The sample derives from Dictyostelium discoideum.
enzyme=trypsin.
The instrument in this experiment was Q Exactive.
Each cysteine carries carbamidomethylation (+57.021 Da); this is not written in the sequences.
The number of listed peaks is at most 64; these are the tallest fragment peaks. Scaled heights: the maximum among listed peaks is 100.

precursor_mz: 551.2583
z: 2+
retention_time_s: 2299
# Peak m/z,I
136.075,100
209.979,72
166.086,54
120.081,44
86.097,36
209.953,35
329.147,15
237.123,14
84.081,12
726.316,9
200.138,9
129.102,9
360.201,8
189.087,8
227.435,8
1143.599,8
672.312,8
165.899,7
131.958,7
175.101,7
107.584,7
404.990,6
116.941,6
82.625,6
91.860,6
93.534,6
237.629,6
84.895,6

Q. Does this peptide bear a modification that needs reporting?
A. Negative.

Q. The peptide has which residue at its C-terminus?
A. Residue: phenylalanine (F).

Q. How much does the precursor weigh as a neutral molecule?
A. The neutral mass is 1100.502 Da, from (m/z − 1.00728) × 2.

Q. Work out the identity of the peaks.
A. 84.081: Imm-K-NH3, 86.097: Imm-L/I, 120.081: Imm-F, 136.075: Imm-Y, 166.086: y1, 200.138: b2, 329.147: y2, 672.312: b6

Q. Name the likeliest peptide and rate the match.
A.
* AKDDEITYF	0.98